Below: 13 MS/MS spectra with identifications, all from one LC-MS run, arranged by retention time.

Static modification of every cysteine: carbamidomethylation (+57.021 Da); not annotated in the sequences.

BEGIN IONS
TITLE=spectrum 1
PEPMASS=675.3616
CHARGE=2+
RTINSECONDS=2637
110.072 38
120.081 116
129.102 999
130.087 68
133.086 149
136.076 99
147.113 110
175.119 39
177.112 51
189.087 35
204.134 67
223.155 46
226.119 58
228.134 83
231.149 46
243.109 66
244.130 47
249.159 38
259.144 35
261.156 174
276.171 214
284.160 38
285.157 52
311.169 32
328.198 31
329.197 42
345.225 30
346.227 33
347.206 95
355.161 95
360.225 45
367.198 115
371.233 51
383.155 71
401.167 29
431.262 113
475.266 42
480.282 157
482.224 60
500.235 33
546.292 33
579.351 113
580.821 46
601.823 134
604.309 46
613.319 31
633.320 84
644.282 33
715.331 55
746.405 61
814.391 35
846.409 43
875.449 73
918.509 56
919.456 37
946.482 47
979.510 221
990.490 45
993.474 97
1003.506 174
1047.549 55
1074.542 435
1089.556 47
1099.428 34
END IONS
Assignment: FKAGAELSDAVNK
Estimated confidence: 0.90
Other possibilities: -
Matched peaks: 129.102: y1-H2O, 1074.542: y11, 276.171: b2, 261.156: y2, 1003.506: y10, 601.823: y12²⁺, 120.081: immonium F, 431.262: y4, 147.113: y1, 347.206: b3, 633.320: y6, 875.449: y8, 130.087: y1-NH3, 746.405: y7, 285.157: AVN internal, 1089.556: b11, 244.130: y2-NH3, 946.482: y9, 604.309: b6, 360.225: y3, 990.490: b10, 475.266: b5, 329.197: b3-H2O, 919.456: b9, 259.144: b2-NH3, 546.292: y5, 328.198: KAGA internal

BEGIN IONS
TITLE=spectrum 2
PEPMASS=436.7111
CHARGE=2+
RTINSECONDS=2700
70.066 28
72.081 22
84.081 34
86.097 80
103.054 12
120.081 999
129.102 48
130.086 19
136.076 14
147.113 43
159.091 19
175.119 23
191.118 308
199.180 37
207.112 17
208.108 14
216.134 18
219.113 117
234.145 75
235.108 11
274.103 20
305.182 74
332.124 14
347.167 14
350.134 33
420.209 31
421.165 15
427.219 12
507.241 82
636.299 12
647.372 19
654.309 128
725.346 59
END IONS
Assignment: FAFSDASK
Estimated confidence: 0.99
Other possibilities: -
Matched peaks: 120.081: immonium F, 191.118: a2, 654.309: y6, 219.113: b2, 507.241: y5, 234.145: y2, 305.182: y3, 725.346: y7, 129.102: y1-H2O, 147.113: y1, 84.081: immonium K-NH3, 350.134: FSD internal, 420.209: y4, 274.103: SDA internal, 130.086: y1-NH3, 216.134: y2-H2O, 207.112: FS-CO internal, 332.124: FSD-H2O internal, 636.299: y6-H2O, 235.108: FS internal

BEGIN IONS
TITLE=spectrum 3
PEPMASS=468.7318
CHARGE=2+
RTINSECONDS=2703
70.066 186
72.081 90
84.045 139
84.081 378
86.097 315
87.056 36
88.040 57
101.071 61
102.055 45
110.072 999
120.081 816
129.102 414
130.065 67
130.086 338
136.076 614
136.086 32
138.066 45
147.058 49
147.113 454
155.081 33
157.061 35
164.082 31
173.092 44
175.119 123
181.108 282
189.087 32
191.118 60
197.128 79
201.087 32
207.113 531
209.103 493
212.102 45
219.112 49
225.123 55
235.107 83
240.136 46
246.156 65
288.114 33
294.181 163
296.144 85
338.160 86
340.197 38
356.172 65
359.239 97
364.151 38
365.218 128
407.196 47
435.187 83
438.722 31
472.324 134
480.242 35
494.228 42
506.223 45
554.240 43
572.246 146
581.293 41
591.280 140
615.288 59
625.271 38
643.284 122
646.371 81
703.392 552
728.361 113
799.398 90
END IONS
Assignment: HAFTDAFK
Estimated confidence: 0.99
Other possibilities: -
Matched peaks: 110.072: immonium H, 120.081: immonium F, 209.103: b2, 147.113: y1, 129.102: y1-H2O, 84.081: immonium K-NH3, 130.086: y1-NH3, 181.108: a2, 294.181: y2, 572.246: b5, 365.218: y3, 643.284: b6, 728.361: y6, 799.398: y7, 338.160: b3-H2O, 435.187: AFTD internal, 356.172: b3, 191.118: AF-CO internal, 615.288: a6, 88.040: immonium D, 219.112: AF internal, 554.240: b5-H2O, 581.293: y5, 625.271: b6-H2O, 364.151: FTD internal, 480.242: y4

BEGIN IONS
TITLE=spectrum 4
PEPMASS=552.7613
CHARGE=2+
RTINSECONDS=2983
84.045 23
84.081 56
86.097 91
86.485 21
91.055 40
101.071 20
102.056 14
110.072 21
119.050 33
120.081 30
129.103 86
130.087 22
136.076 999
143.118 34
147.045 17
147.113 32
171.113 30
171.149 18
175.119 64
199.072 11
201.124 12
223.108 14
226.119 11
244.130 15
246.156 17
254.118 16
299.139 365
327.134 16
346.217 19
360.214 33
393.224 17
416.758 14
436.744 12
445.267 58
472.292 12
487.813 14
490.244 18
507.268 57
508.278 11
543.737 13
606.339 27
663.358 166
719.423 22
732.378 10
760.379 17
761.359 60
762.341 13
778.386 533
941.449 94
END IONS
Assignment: YYDGVNFAR
Estimated confidence: 0.99
Other possibilities: -
Matched peaks: 136.076: immonium Y, 778.386: y7, 299.139: a2, 663.358: y6, 941.449: y8, 175.119: y1, 761.359: y7-NH3, 507.268: y4, 120.081: immonium F, 606.339: y5, 490.244: y4-NH3, 760.379: y7-H2O, 393.224: y3, 246.156: y2, 327.134: b2

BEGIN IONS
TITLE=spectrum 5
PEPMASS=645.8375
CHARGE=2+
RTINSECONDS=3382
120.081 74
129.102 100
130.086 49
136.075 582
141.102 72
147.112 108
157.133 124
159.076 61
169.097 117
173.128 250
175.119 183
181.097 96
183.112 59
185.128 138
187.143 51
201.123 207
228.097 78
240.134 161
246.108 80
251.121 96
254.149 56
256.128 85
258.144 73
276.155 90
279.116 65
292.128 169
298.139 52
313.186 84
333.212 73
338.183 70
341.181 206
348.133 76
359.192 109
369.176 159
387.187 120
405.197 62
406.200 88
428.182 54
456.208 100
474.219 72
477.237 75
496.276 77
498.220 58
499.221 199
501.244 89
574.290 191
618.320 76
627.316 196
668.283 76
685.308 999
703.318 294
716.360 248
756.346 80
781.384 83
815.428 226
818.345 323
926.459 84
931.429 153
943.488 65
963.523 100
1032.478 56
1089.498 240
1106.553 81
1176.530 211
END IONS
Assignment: IAYQVGYYSVK
Estimated confidence: 0.99
Other possibilities: -
Matched peaks: 136.075: immonium Y, 716.360: y6, 815.428: y7, 185.128: b2, 157.133: a2, 147.112: y1, 129.102: y1-H2O, 926.459: y8-NH3, 1106.553: y9, 496.276: y4, 333.212: y3, 943.488: y8, 130.086: y1-NH3

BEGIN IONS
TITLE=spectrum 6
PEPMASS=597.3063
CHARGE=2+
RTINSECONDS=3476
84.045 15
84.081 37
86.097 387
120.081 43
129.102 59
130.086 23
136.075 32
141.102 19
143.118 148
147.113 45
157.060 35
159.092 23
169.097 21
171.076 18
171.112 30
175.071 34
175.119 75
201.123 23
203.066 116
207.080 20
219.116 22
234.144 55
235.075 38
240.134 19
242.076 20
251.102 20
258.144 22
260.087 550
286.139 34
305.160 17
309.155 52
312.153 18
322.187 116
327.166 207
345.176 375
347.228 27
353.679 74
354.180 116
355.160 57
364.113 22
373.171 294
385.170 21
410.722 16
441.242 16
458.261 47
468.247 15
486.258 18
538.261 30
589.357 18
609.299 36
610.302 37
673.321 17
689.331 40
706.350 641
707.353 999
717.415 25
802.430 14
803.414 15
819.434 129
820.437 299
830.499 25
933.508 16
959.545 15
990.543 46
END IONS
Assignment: M[Oxidation]SELQEIISK
Estimated confidence: 0.90
Other possibilities: -
Matched peaks: 86.097: immonium L/I, 129.102: y1-H2O, 234.144: y2, 147.113: y1, 235.075: b2, 84.081: immonium K-NH3, 347.228: y3, 717.415: y6, 830.499: y7, 130.086: y1-NH3, 364.113: b3, 207.080: a2, 589.357: y5, 171.076: b2-CH4SO, 959.545: y8, 84.045: immonium E-H2O
Further peaks fit a co-eluting peptide: SDGIIPASEFR (2+, m/z 596.30): 175.119: y1, 203.066: b2, 260.087: b3, 322.187: y2, 373.171: b4, 486.258: b5, 538.261: y4, 609.299: y5, 706.350: y6, 819.434: y7

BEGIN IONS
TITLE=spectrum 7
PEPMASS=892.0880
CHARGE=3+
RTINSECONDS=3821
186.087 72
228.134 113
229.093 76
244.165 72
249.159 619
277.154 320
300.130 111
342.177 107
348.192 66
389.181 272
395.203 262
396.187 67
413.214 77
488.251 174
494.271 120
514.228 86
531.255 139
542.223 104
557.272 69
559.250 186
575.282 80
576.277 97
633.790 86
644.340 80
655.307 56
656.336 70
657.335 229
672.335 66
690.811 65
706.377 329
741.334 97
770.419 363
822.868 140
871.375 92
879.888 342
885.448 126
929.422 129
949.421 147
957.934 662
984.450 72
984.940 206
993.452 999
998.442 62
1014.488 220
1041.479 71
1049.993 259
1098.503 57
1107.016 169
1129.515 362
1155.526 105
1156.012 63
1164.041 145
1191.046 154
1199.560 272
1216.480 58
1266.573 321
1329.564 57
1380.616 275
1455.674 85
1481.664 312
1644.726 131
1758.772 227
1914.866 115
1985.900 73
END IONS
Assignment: LYANNLAGVNYTNHDEDIYVGYR
Estimated confidence: 0.99
Other possibilities: -
Matched peaks: 993.452: y17²⁺, 957.934: y16²⁺, 249.159: a2, 770.419: y6, 1129.515: y9, 879.888: y14²⁺, 1266.573: y10, 277.154: b2, 1481.664: y12, 1380.616: y11, 1199.560: y21²⁺, 395.203: y3, 1049.993: y18²⁺, 657.335: y5, 1758.772: y14, 1014.488: y8, 984.940: y17-NH3²⁺, 559.250: b5-NH3, 1107.016: y19²⁺, 1191.046: y21-NH3²⁺, 949.421: y16-NH3²⁺, 1164.041: y20²⁺, 822.868: y13²⁺, 1644.726: y13, 929.422: y15²⁺, 885.448: y7, 494.271: y4, 1914.866: y16, 228.134: NL internal, 300.130: ANN internal, 342.177: NNL internal, 1155.526: y20-NH3²⁺, 576.277: b5, 741.334: y12²⁺, 871.375: y14-NH3²⁺, 633.790: y10²⁺, 413.214: ANNL internal, 229.093: NN internal, 1985.900: y17, 984.450: y17-H2O²⁺, 186.087: AN internal, 1041.479: y18-NH3²⁺, 672.335: b6-NH3, 348.192: b3, 690.811: y11²⁺, 1098.503: y19-NH3²⁺

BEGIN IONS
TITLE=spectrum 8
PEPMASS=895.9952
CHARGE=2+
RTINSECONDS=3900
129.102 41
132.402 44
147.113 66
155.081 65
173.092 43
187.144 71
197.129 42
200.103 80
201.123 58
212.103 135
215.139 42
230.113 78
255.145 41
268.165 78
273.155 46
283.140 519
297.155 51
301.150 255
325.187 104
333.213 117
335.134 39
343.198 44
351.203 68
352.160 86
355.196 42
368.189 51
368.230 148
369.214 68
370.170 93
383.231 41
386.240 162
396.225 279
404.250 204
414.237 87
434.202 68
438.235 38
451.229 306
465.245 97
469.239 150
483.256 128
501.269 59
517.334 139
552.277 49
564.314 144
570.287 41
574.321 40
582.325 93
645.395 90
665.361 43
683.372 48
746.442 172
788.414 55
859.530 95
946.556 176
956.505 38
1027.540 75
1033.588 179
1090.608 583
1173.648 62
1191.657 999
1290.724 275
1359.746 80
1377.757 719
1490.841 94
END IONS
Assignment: AGATISVTGSSLTQIASVK
Estimated confidence: 0.99
Other possibilities: -
Matched peaks: 1191.657: y12, 1377.757: y14, 1090.608: y11, 283.140: b4-H2O, 396.225: b5-H2O, 1290.724: y13, 301.150: b4, 404.250: y4, 1033.588: y10, 946.556: y9, 746.442: y7, 386.240: y4-H2O, 517.334: y5, 212.103: TQ-H2O internal, 483.256: b6-H2O, 333.213: y3, 325.187: LTQ-H2O internal, 859.530: y8, 1490.841: y15, 582.325: b7-H2O, 645.395: y6, 414.237: b5, 200.103: b3, 1359.746: y14-H2O, 230.113: TQ internal, 1027.540: b12-H2O, 187.144: TI-CO internal, 147.113: y1, 155.081: AT-H2O internal, 1173.648: y12-H2O, 501.269: b6, 201.123: IS internal, 683.372: b8-H2O, 273.155: a4, 343.198: LTQ internal, 173.092: AT internal, 215.139: TI internal, 197.129: TI-H2O internal, 129.102: y1-H2O

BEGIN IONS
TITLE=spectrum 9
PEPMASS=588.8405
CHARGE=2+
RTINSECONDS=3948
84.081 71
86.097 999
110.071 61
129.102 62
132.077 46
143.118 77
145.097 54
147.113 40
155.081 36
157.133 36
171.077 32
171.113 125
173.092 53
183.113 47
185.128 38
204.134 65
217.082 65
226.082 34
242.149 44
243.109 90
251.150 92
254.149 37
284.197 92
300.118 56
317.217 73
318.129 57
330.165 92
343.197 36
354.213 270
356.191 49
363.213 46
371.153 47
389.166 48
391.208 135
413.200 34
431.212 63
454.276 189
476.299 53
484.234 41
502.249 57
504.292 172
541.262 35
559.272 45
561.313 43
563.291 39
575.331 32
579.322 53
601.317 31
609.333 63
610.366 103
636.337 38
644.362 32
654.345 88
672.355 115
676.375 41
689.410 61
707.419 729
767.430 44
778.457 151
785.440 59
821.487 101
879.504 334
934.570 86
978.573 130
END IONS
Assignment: NQLLVTLGYR
Estimated confidence: 0.85
Other possibilities: -
Matched peaks: 86.097: immonium L/I, 821.487: y7, 243.109: b2, 934.570: y8, 609.333: y5, 356.191: b3, 226.082: b2-NH3
Further peaks fit a co-eluting peptide: LGIATSELVTAPGVHLGK (3+, m/z 588.34): 147.113: y1, 171.113: b2, 204.134: y2, 284.197: b3, 317.217: y3, 454.276: y4, 610.366: y6, 672.355: b7, 707.419: y7, 778.457: y8, 785.440: b8, 879.504: y9, 978.573: y10

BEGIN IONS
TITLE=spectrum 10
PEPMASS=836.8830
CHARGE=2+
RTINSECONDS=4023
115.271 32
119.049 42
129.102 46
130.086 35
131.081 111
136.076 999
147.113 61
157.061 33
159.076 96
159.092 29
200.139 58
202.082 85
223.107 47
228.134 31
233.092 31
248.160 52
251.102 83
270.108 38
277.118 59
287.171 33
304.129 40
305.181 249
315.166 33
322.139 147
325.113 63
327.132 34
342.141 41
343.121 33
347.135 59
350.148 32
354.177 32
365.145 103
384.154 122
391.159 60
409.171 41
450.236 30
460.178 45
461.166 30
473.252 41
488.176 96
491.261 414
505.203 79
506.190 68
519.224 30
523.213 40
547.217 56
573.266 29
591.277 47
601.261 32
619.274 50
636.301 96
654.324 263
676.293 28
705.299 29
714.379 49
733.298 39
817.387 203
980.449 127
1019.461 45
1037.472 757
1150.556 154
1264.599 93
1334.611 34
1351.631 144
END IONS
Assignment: SAYSNIGYYYWGTK
Estimated confidence: 0.99
Other possibilities: -
Matched peaks: 136.076: immonium Y, 1037.472: y8, 491.261: y4, 654.324: y5, 305.181: y3, 817.387: y6, 1150.556: y9, 322.139: b3, 1351.631: y11, 980.449: y7, 384.154: GYY internal, 131.081: a2, 365.145: YSN internal, 159.076: b2, 636.301: b6, 1264.599: y10, 202.082: SN internal, 251.102: YS internal, 505.203: b5-H2O, 506.190: b5-NH3, 147.113: y1, 391.159: b4-H2O, 347.135: YSN-H2O internal, 200.139: NI-CO internal, 547.217: GYYY internal, 248.160: y2, 619.274: b6-NH3, 223.107: YS-CO internal, 129.102: y1-H2O, 409.171: b4, 473.252: y4-H2O, 523.213: b5, 304.129: b3-H2O, 130.086: y1-NH3, 327.132: YY internal, 1334.611: y11-NH3, 315.166: SNI internal, 287.171: y3-H2O, 350.148: YW internal, 228.134: NI internal, 233.092: YS-H2O internal, 159.092: immonium W, 676.293: b7-NH3

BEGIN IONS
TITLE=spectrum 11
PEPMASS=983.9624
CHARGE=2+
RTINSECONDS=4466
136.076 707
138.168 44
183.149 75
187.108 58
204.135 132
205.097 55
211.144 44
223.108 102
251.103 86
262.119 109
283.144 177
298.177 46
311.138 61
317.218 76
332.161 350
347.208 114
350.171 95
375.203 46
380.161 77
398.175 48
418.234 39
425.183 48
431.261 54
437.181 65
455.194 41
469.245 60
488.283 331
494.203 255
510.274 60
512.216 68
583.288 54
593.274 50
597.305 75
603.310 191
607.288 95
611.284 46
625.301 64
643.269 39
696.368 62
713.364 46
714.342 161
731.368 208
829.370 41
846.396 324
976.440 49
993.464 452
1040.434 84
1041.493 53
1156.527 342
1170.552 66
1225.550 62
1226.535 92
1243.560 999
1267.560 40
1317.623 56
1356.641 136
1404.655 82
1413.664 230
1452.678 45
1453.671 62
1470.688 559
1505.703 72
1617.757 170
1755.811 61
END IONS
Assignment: VSYFGGISYFDQDGNLGK
Estimated confidence: 0.99
Other possibilities: -
Matched peaks: 1243.560: y11, 136.076: immonium Y, 1470.688: y14, 993.464: y9, 332.161: b3-H2O, 1156.527: y10, 488.283: y5, 846.396: y8, 1413.664: y13, 731.368: y7, 603.310: y6, 283.144: YF-CO internal, 1617.757: y15, 714.342: y7-NH3, 1356.641: y12, 204.135: y2, 262.119: FGG internal, 223.108: SY-CO internal, 350.171: b3, 1226.535: y11-NH3, 251.103: SY internal, 317.218: y3, 1225.550: y11-H2O, 1453.671: y14-NH3, 311.138: YF internal, 187.108: b2, 205.097: FG internal, 583.288: a6, 431.261: y4, 593.274: b6-H2O, 976.440: y9-NH3, 425.183: YFGG internal, 375.203: FGGI internal, 611.284: b6, 713.364: y7-H2O, 1452.678: y14-H2O, 829.370: y8-NH3, 455.194: SYFG internal

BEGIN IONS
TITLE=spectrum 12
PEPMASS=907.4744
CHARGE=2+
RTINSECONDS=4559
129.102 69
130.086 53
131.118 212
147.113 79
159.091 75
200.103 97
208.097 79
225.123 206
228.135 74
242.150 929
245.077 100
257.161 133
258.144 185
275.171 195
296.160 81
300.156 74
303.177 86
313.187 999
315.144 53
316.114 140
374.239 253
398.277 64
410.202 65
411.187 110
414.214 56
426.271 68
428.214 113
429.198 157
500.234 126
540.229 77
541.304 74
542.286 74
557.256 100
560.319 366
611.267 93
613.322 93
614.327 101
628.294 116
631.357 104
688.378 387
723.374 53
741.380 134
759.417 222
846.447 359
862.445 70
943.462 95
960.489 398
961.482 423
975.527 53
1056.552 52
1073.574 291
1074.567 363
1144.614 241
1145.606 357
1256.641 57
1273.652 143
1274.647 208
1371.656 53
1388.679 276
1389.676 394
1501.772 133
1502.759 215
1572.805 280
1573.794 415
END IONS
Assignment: IQALDEALNSAGAWVQK
Estimated confidence: 0.99
Other possibilities: -
Matched peaks: 313.187: b3, 242.150: b2, 960.489: y9, 1389.676: y13 iso1, 688.378: y6, 560.319: y4, 846.447: y8, 1073.574: y10, 1572.805: y15, 1388.679: y13, 374.239: y3, 1144.614: y11, 759.417: y7, 1274.647: y12 iso1, 225.123: b2-NH3, 275.171: y2, 258.144: y2-NH3, 429.198: ALDE internal, 1273.652: y12, 316.114: DEA internal, 741.380: b7, 257.161: y2-H2O, 1501.772: y14, 428.214: QALD internal, 631.357: y5, 614.327: y5-NH3, 245.077: DE internal, 200.103: QA internal, 943.462: y9-NH3, 296.160: b3-NH3, 147.113: y1, 159.091: immonium W, 300.156: ALD internal, 228.135: LN internal, 129.102: y1-H2O, 426.271: b4, 398.277: a4, 414.214: WVQ internal, 130.086: y1-NH3, 723.374: b7-H2O, 1371.656: y13-NH3, 315.144: GAW internal, 1056.552: y10-NH3

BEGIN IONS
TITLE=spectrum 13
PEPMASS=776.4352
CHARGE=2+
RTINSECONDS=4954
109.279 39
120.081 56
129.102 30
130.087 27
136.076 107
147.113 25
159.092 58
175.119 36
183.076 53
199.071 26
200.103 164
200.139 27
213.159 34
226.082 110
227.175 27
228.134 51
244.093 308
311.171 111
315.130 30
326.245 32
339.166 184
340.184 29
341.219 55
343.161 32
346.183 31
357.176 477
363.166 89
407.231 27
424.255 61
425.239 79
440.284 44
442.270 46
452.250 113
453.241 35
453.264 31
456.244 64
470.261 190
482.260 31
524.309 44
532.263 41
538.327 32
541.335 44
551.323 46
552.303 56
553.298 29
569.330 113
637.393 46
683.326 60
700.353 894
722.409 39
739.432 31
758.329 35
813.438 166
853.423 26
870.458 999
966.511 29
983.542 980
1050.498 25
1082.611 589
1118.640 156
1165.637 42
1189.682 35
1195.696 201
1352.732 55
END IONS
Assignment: ENLLVLGLPAWNGR
Estimated confidence: 0.99
Other possibilities: -
Matched peaks: 870.458: y8, 983.542: y9, 700.353: y6, 1082.611: y10, 357.176: b3, 244.093: b2, 1195.696: y11, 470.261: b4, 339.166: b3-H2O, 813.438: y7, 452.250: b4-H2O, 569.330: b5, 226.082: b2-H2O, 683.326: y6-NH3, 159.092: immonium W, 552.303: b5-NH3, 341.219: NLL internal, 228.134: NL internal, 551.323: b5-H2O, 440.284: NLLV internal, 541.335: a5, 532.263: y4, 722.409: b7-NH3, 175.119: y1, 213.159: LV internal, 326.245: LLV internal, 346.183: y3, 739.432: b7, 966.511: y9-NH3, 200.139: NL-CO internal, 227.175: LL internal

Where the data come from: Organism(s): Segatella baroniae B14. Experimental condition: strain: B14; material: cells; medium: M2-B. The digestion used trypsin. Setup: Q Exactive HF, HCD.